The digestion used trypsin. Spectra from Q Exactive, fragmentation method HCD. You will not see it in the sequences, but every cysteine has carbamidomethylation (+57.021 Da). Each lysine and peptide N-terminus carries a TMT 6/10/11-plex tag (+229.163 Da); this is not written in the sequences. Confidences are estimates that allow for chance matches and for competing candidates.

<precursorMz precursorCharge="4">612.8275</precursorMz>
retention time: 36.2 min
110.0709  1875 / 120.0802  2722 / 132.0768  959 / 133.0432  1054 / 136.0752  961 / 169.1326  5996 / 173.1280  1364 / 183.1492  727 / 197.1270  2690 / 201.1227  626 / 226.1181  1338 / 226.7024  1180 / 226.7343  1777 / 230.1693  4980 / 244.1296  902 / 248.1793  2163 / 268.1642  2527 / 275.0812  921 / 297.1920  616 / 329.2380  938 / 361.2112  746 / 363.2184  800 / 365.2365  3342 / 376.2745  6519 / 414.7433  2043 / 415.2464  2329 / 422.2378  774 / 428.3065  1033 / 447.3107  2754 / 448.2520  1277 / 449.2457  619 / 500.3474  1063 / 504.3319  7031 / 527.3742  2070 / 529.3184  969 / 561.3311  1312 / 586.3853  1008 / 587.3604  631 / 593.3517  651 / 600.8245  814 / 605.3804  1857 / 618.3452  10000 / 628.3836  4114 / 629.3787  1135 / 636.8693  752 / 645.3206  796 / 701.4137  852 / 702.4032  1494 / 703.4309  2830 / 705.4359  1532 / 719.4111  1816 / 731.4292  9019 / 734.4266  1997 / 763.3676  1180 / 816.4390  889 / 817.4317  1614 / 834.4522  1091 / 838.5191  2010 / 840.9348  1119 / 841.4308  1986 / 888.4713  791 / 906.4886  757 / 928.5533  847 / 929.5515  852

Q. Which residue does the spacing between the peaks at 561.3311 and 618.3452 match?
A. Subtraction gives 57.0141, which matches the residue mass of glycine (G) (57.0215).

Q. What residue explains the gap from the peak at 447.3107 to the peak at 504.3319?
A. The spacing of 57.0212 matches glycine (G), whose residue mass is 57.0215.

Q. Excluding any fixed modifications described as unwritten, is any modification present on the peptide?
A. Nope.

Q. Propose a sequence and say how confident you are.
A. MSLGLPVAATVNCADNTGAK
Estimated confidence: 0.99
Also possible: -

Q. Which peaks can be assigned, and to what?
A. b(4) 618.3452, b(5) 731.4292, y(3) 504.3319, y(1) 376.2745, tag ion 230.1693, a(5) 703.4309, y(2) 447.3107, int GLP 268.1642, y(4) 605.3804, y(6)-17 817.4317, y(5)-17 702.4032, int AAT-18 226.1181, b(3) 561.3311, y(6) 834.4522, immonium C(cam) 133.0432, int AAT 244.1296, y(6)-18 816.4390, y(5)-18 701.4137, b(1) 361.2112, y(4)-18 587.3604

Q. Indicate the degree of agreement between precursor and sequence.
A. With a calculated m/z of 612.8302, the error comes to -4.5 ppm.